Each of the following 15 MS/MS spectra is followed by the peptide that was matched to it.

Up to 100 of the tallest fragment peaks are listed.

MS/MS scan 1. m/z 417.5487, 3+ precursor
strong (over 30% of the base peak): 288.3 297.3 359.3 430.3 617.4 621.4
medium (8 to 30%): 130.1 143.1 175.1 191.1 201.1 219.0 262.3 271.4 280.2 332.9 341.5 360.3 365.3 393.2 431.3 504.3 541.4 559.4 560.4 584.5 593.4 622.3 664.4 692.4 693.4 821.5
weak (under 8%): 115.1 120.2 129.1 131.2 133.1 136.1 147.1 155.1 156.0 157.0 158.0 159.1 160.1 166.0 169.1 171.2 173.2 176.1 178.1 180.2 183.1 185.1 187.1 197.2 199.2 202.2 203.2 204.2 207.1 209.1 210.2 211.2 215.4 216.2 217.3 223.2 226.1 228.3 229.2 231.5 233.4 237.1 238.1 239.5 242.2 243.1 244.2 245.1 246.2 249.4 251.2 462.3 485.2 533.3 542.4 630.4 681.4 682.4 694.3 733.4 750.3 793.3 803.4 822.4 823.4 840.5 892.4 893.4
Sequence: AAHLC[+125.0477]AEAALR - very likely, 90%
Protein match: Proliferation-associated protein 2G4 (PA2G4, Q9UQ80); Organism: Homo sapiens; Measured neutral mass: 1249.624 Da
Peaks accounted for: 115.1 = a2, 143.1 = b2, 175.1 = y1, 271.4 = y5-H2O(2+) or y2-NH3, 280.2 = b3 or y5(2+), 288.3 = y2, 359.3 = y3, 360.3 = y3 M+1, 365.3 = a4, 393.2 = b4, 430.3 = y4, 431.3 = y4 M+1, 541.4 = y5-H2O, 542.4 = y5-H2O M+1, 559.4 = y5, 560.4 = y5 M+1, 621.4 = b5, 622.3 = b5 M+1, 630.4 = y6, 692.4 = b6, 693.4 = b6 M+1, 821.5 = b7, 822.4 = b7 M+1, 892.4 = b8

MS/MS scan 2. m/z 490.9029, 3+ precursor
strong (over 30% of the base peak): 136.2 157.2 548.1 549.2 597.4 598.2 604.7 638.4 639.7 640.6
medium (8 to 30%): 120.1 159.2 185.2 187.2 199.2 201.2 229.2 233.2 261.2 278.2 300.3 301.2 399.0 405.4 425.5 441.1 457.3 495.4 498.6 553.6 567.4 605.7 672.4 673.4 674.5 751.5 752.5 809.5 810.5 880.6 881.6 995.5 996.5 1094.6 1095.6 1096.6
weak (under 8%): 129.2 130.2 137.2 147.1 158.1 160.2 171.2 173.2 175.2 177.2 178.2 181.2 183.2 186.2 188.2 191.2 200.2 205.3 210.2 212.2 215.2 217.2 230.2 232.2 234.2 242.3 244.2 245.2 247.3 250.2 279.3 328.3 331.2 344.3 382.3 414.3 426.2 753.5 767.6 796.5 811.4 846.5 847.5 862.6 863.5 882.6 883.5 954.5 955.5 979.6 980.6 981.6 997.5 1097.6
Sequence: YNPTWHC[+125.0477]IVGR - very likely, 90%
Measured neutral mass: 1469.687 Da
Peaks accounted for: 136.2 = immonium Y, 157.2 = y1-H2O, 159.2 = immonium W, 175.2 = y1, 232.2 = y2, 250.2 = a2, 261.2 = b2-NH3, 278.2 = b2, 331.2 = y3, 399.0 = y9(3+), 405.4 = y6(2+), 498.6 = y7(2+), 597.4 = y9(2+), 672.4 = y5, 673.4 = y5 M+1, 809.5 = y6, 810.5 = y6 M+1, 995.5 = y7, 996.5 = y7 M+1, 1096.6 = y8, 1097.6 = y8 M+1

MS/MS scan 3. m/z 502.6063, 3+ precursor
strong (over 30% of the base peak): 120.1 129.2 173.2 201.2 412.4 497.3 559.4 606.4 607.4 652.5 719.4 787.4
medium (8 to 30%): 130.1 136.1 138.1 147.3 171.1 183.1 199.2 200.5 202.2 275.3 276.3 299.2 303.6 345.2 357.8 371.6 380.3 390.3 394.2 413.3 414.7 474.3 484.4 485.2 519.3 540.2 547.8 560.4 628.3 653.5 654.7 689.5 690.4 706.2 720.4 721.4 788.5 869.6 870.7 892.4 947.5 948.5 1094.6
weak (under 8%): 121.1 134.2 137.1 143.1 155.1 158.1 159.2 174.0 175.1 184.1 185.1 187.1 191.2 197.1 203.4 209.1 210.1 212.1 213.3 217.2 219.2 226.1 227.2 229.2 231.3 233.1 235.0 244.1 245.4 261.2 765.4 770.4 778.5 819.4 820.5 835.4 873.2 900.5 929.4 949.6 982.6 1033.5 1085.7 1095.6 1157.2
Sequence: KAVLFC[+125.0477]LSEDKK - very likely, 90%
Protein match: Cofilin-1 (CFL1, P23528); Organism: Homo sapiens; Measured neutral mass: 1504.797 Da
Peaks accounted for: 120.1 = immonium F, 129.2 = y1-H2O, 138.1 = y2(2+), 147.3 = y1, 183.1 = b2-NH3, 275.3 = y2, 299.2 = b3, 390.3 = y3, 394.2 = b6(2+), 412.4 = b4, 474.3 = y7(2+), 519.3 = y4, 547.8 = y8(2+), 559.4 = b5, 560.4 = b5 M+1, 606.4 = y5, 607.4 = y5 M+1, 689.5 = y11(2+), 719.4 = y6, 720.4 = y6 M+1, 787.4 = b6, 788.5 = b6 M+1, 947.5 = y7, 948.5 = y7 M+1, 1094.6 = y8, 1095.6 = y8 M+1

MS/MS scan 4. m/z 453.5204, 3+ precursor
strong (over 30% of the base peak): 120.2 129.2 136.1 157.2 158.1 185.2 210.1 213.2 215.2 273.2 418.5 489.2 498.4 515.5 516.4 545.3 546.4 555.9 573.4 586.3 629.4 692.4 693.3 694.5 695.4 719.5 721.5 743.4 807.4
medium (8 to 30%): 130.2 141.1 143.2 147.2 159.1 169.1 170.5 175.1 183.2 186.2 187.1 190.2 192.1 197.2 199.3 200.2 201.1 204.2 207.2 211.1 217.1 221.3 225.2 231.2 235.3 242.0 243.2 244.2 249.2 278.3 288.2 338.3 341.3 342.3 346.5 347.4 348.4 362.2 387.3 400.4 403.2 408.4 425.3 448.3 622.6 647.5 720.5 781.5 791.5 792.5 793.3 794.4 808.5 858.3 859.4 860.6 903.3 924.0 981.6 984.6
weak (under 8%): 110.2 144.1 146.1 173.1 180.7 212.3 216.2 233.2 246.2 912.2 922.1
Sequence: TFDHYC[+125.0477]EYR - very likely, 90%
Protein match: Cytoplasmic dynein 1 heavy chain 1 (DYNC1H1, Q14204); Organism: Homo sapiens; Measured neutral mass: 1357.539 Da
Peaks accounted for: 110.2 = immonium H, 120.2 = immonium F, 136.1 = immonium Y, 157.2 = y1-H2O, 175.1 = y1, 231.2 = b2-H2O, 249.2 = b2, 338.3 = y2, 348.4 = y4(2+), 498.4 = y6(2+), 555.9 = y7(2+), 629.4 = y8(2+), 695.4 = y4, 858.3 = y5

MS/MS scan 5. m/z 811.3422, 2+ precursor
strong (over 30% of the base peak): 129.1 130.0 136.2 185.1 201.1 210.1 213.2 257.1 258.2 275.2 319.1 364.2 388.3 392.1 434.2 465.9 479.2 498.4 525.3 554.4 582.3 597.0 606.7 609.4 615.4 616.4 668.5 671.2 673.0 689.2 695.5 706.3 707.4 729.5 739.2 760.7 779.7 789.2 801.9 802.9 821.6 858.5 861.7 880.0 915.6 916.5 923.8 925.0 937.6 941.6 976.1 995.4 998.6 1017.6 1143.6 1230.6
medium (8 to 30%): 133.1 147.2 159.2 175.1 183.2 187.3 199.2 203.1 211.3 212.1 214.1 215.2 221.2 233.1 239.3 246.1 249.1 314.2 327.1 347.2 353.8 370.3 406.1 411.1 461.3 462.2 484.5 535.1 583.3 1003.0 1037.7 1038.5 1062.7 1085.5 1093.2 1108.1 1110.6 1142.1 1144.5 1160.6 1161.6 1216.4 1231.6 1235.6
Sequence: C[+125.0477]YSC[+125.0477]GEFGHIQK - very likely, 90%
Protein match: CCHC-type zinc finger nucleic acid binding protein (CNBP, P62633); Organism: Homo sapiens; Measured neutral mass: 1620.670 Da
Peaks accounted for: 129.1 = y1-H2O, 136.2 = immonium Y, 147.2 = y1, 201.1 = a1, 257.1 = y2-H2O, 275.2 = y2, 364.2 = a2, 370.3 = y3-H2O, 388.3 = y3, 392.1 = b2, 461.3 = b3-H2O, 479.2 = b3, 525.3 = y4, 582.3 = y5, 729.5 = y6, 858.5 = y7, 915.6 = y8, 916.5 = y8 M+1, 1143.6 = y9, 1144.5 = y9 M+1, 1216.4 = b9-H2O, 1230.6 = y10, 1231.6 = y10 M+1

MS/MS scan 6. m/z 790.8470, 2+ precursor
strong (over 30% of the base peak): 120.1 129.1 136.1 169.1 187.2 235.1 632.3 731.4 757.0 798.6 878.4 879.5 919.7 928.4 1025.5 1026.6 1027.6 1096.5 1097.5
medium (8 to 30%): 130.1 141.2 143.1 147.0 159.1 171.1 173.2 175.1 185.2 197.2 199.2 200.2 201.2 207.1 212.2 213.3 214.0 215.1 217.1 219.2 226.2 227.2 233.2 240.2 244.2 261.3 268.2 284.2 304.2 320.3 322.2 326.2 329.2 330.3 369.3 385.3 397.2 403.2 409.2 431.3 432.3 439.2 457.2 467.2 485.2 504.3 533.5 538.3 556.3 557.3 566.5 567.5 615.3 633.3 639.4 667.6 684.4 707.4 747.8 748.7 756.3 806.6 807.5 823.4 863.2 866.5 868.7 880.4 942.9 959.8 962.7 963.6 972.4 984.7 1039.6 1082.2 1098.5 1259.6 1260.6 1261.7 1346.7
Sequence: M[+15.9949]SSYAFFVQTC[+125.0477]R - very likely, 90%
Measured neutral mass: 1579.679 Da
Peaks accounted for: 136.1 = immonium Y, 175.1 = y1, 207.1 = a2, 217.1 = b2-H2O, 235.1 = b2, 304.2 = b3-H2O, 322.2 = b3, 403.2 = y2, 457.2 = a4, 467.2 = b4-H2O, 485.2 = b4, 504.3 = y3, 538.3 = b5-H2O, 556.3 = b5, 615.3 = y4-NH3, 632.3 = y4, 633.3 = y4 M+1, 731.4 = y5, 878.4 = y6, 879.5 = y6 M+1, 1025.5 = y7, 1096.5 = y8, 1097.5 = y8 M+1, 1259.6 = y9, 1346.7 = y10

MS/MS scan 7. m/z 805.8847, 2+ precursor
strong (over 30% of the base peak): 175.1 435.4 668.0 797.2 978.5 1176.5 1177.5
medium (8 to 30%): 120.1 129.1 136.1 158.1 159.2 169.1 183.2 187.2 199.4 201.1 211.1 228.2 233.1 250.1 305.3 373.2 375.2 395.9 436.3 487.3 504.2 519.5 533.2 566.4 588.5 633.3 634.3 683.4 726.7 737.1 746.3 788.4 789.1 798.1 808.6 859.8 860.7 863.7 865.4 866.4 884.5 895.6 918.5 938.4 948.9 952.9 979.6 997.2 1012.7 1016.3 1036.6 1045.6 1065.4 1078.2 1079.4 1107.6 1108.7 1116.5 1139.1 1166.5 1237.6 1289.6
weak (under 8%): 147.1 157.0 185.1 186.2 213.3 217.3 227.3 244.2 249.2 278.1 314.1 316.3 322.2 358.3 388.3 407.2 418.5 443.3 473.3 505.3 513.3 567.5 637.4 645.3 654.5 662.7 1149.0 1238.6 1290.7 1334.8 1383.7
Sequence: ARFEELC[+125.0477]SDLFR - very likely, 90%
Measured neutral mass: 1609.755 Da
Peaks accounted for: 120.1 = immonium F, 158.1 = y1-NH3, 175.1 = y1, 211.1 = b2-NH3, 228.2 = b2, 322.2 = y2, 358.3 = b3-NH3, 375.2 = b3, 435.4 = y3, 436.3 = y3 M+1, 487.3 = b4-NH3, 504.2 = b4, 633.3 = b5, 634.3 = b5 M+1, 637.4 = y5, 645.3 = b10(2+), 746.3 = b6, 797.2 = parent-H2O(2+), 865.4 = y6, 978.5 = y7, 979.6 = y7 M+1, 1107.6 = y8, 1108.7 = y8 M+1, 1176.5 = b9, 1177.5 = b9 M+1, 1289.6 = b10, 1290.7 = b10 M+1, 1383.7 = y10

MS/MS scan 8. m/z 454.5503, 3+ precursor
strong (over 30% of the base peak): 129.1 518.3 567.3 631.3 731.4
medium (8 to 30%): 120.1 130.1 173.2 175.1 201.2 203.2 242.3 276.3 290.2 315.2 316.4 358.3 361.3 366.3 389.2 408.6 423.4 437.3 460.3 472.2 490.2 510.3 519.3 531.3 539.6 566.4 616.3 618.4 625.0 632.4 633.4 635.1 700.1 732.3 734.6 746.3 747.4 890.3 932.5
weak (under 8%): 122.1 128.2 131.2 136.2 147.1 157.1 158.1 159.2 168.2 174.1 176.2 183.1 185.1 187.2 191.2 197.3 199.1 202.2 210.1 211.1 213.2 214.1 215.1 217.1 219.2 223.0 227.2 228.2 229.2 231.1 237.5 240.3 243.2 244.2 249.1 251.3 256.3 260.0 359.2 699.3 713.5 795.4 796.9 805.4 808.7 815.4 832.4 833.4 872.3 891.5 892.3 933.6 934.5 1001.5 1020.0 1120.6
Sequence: LKTEGSDLC[+125.0477]DR - very likely, 90%
Protein match: Dolichyl-diphosphooligosaccharide--protein glycosyltransferase subunit 1 (RPN1, P04843); Organism: Homo sapiens; Measured neutral mass: 1360.629 Da
Peaks accounted for: 157.1 = y1-H2O, 158.1 = y1-NH3, 175.1 = y1, 242.3 = b2, 290.2 = y2, 315.2 = a3, 366.3 = b7(2+), 472.2 = b4, 510.3 = y8(2+), 518.3 = y3, 519.3 = y3 M+1, 616.3 = b6, 625.0 = y10(2+), 631.3 = y4, 731.4 = b7, 732.3 = b7 M+1, 746.3 = y5, 747.4 = y5 M+1, 815.4 = y6-H2O, 833.4 = y6, 890.3 = y7, 891.5 = y7 M+1, 1001.5 = y8-H2O, 1120.6 = y9

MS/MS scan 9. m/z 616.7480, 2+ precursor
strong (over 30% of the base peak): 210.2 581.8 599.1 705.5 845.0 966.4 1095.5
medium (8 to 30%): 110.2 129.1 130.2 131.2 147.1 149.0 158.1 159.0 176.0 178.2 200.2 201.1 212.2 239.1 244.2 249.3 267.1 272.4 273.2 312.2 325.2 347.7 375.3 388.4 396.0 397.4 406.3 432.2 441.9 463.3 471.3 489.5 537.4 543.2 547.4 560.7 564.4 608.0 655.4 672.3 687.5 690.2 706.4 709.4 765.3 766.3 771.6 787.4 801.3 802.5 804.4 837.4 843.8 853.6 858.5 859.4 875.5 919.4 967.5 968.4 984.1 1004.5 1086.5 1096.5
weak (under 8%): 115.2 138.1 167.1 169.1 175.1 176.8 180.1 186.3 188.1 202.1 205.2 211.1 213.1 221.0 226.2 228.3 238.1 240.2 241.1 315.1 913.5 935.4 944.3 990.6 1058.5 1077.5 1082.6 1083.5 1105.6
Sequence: HEEFEEGC[+125.0477]K - very likely, 90%
Measured neutral mass: 1231.481 Da
Peaks accounted for: 129.1 = y1-H2O, 147.1 = y1, 239.1 = a2, 267.1 = b2, 375.3 = y2, 432.2 = y3, 543.2 = b4, 608.0 = parent-H2O(2+), 672.3 = b5, 690.2 = y5, 801.3 = b6, 837.4 = y6, 858.5 = b7, 966.4 = y7, 967.5 = y7 M+1, 1077.5 = y8-H2O, 1086.5 = b8, 1095.5 = y8, 1096.5 = y8 M+1

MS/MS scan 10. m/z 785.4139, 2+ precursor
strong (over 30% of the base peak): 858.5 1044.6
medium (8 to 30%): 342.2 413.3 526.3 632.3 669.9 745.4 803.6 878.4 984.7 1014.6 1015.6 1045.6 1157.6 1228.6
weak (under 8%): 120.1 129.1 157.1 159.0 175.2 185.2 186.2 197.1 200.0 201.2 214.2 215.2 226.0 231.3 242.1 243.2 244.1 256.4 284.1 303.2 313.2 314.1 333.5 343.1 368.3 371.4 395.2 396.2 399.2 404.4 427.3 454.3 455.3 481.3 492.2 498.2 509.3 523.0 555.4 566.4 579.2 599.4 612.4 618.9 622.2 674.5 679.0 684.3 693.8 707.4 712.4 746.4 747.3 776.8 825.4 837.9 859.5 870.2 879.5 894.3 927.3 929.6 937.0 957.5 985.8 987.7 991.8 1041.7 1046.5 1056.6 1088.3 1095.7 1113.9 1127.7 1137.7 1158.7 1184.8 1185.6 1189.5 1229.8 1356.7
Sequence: VNQAIWLLC[+125.0477]TGAR - very likely, 90%
Protein match: Small ribosomal subunit protein uS7 (RPS5, P46782); Organism: Homo sapiens; Measured neutral mass: 1568.813 Da
Peaks accounted for: 175.2 = y1, 197.1 = b2-NH3, 214.2 = b2, 303.2 = y3, 314.1 = a3, 342.2 = b3, 395.2 = b4-H2O, 396.2 = b4-NH3, 404.4 = y4, 413.3 = b4, 509.3 = b5-NH3, 526.3 = b5, 632.3 = y5, 669.9 = y11-H2O(2+), 679.0 = y11(2+), 712.4 = b6, 745.4 = y6, 746.4 = y6 M+1, 858.5 = y7, 859.5 = y7 M+1, 1044.6 = y8, 1045.6 = y8 M+1, 1157.6 = y9, 1158.7 = y9 M+1, 1228.6 = y10, 1229.8 = y10 M+1, 1356.7 = y11

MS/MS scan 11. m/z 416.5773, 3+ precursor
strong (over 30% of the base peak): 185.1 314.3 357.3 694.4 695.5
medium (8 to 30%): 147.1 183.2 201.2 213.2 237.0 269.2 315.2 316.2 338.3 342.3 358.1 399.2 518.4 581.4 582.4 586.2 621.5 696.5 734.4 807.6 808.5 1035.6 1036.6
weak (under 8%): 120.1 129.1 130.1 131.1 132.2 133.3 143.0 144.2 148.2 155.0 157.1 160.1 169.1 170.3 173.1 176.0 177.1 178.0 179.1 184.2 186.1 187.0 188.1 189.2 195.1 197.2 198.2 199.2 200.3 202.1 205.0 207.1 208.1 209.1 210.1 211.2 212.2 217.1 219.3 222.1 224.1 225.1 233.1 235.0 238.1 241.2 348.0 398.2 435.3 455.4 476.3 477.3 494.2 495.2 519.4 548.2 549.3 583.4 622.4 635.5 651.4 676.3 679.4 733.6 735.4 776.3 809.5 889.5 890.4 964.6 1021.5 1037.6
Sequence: VIC[+125.0477]ILSHPIK - very likely, 90%
Protein match: Rab GDP dissociation inhibitor beta (GDI2, P50395); Organism: Homo sapiens; Measured neutral mass: 1246.710 Da
Peaks accounted for: 129.1 = y1-H2O, 130.1 = y1-NH3, 147.1 = y1, 185.1 = a2, 213.2 = b2, 357.3 = y3, 358.1 = y3 M+1, 518.4 = y8(2+), 581.4 = y5, 582.4 = y5 M+1, 694.4 = y6, 695.5 = y6 M+1, 807.6 = y7, 1035.6 = y8, 1036.6 = y8 M+1

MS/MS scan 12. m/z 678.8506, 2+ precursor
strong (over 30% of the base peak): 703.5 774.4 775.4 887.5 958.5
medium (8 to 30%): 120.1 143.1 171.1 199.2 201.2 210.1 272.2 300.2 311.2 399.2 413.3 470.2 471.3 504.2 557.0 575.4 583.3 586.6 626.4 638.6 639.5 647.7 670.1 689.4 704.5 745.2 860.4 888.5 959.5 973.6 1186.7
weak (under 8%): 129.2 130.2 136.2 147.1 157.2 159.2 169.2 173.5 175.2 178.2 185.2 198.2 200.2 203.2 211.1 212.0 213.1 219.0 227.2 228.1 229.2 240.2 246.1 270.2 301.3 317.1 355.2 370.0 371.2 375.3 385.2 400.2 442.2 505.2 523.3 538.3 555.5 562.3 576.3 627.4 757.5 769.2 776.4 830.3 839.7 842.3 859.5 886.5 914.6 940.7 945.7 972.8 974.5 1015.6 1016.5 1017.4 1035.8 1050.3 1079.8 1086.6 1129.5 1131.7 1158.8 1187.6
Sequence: GLC[+125.0477]AIAQAESLR - very likely, 90%
Protein match: Small ribosomal subunit protein uS3 (RPS3, P23396); Organism: Homo sapiens; Measured neutral mass: 1355.687 Da
Peaks accounted for: 143.1 = a2, 157.2 = y1-H2O, 171.1 = b2, 175.2 = y1, 270.2 = y2-H2O, 371.2 = a3, 375.3 = y3, 399.2 = b3, 400.2 = b3 M+1, 442.2 = a4, 470.2 = b4, 504.2 = y4, 505.2 = y4 M+1, 575.4 = y5, 576.3 = y5 M+1, 583.3 = b5, 670.1 = parent-H2O(2+), 703.5 = y6, 704.5 = y6 M+1, 757.5 = y7-NH3, 774.4 = y7, 775.4 = y7 M+1, 887.5 = y8, 888.5 = y8 M+1, 958.5 = y9, 959.5 = y9 M+1, 1186.7 = y10, 1187.6 = y10 M+1

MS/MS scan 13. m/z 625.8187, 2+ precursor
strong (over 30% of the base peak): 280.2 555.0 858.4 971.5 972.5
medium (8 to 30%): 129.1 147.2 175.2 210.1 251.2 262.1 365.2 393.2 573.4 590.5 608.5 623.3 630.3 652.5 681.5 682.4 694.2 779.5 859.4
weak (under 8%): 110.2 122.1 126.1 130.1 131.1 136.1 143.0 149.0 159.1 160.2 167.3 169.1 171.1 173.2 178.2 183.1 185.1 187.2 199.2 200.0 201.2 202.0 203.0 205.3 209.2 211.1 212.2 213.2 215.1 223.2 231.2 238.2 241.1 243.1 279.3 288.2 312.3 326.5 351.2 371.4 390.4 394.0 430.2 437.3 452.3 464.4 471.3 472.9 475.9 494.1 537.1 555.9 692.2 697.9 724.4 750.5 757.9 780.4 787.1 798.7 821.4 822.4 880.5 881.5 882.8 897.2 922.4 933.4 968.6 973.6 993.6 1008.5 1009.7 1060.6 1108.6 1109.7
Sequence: AAHLC[+125.0477]AEAALR - very likely, 90%
Protein match: Proliferation-associated protein 2G4 (PA2G4, Q9UQ80); Organism: Homo sapiens; Measured neutral mass: 1249.623 Da
Peaks accounted for: 143.0 = b2, 175.2 = y1, 262.1 = b3-H2O, 280.2 = b3, 288.2 = y2, 365.2 = a4, 393.2 = b4, 430.2 = y4, 555.0 = y9(2+), 590.5 = y10(2+), 630.3 = y6, 821.4 = b7, 858.4 = y7, 859.4 = y7 M+1, 971.5 = y8, 1108.6 = y9, 1109.7 = y9 M+1

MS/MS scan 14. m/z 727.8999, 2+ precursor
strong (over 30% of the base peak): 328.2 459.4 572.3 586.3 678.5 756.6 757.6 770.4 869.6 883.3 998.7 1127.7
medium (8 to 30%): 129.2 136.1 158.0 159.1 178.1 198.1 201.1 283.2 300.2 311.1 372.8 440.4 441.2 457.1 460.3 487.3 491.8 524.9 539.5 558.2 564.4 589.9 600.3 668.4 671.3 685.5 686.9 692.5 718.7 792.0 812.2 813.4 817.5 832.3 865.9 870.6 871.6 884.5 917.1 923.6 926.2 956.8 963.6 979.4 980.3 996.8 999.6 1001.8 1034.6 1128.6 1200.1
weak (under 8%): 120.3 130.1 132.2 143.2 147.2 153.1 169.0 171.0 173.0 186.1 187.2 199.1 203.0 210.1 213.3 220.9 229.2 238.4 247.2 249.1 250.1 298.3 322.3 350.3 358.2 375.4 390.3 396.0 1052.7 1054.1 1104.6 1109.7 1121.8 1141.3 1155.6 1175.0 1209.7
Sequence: VC[+125.0477]EEIAIIPSKK - very likely, 90%
Protein match: Small ribosomal subunit protein eS17 (RPS17, P08708); Organism: Homo sapiens; Measured neutral mass: 1453.785 Da
Peaks accounted for: 129.2 = y1-H2O, 147.2 = y1, 300.2 = a2, 328.2 = b2, 457.1 = b3, 459.4 = y4, 460.3 = y4 M+1, 558.2 = a4, 564.4 = y10(2+), 572.3 = y5, 586.3 = b4, 668.4 = y6-NH3, 671.3 = a5, 678.5 = y11(2+), 685.5 = y6, 718.7 = parent-H2O(2+), 756.6 = y7, 757.6 = y7 M+1, 770.4 = b6, 869.6 = y8, 883.3 = b7, 884.5 = b7 M+1, 998.7 = y9, 999.6 = y9 M+1, 1109.7 = y10-H2O, 1127.7 = y10, 1128.6 = y10 M+1

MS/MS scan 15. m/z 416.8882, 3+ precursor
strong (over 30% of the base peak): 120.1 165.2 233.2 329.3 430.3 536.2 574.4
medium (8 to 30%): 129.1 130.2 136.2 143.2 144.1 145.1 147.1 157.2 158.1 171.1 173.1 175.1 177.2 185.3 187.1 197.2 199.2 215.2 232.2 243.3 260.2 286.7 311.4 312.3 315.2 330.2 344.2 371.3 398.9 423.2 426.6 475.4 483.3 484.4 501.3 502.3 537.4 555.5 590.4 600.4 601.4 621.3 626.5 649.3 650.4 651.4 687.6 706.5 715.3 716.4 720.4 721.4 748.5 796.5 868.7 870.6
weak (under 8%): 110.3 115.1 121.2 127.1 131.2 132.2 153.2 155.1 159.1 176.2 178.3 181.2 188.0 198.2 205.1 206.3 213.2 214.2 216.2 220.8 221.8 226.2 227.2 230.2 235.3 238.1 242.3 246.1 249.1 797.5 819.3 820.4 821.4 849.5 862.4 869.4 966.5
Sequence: GC[+125.0477]HLLVATPGR - very likely, 90%
Measured neutral mass: 1247.643 Da
Peaks accounted for: 157.2 = y1-H2O, 165.2 = y3(2+), 175.1 = y1, 232.2 = y2, 329.3 = y3, 423.2 = b3, 430.3 = y4, 501.3 = y5, 502.3 = y5 M+1, 536.2 = b4, 537.4 = b4 M+1, 600.4 = y6, 649.3 = b5, 819.3 = b7, 820.4 = b7 M+1

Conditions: Material from Homo sapiens was analysed. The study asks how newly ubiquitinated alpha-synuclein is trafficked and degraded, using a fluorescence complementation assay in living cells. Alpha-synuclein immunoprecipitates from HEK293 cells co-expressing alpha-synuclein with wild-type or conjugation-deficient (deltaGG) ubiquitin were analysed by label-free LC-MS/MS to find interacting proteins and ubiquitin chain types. The digesting enzyme was trypsin. The fragment scans are low resolution (about ±0.5 m/z).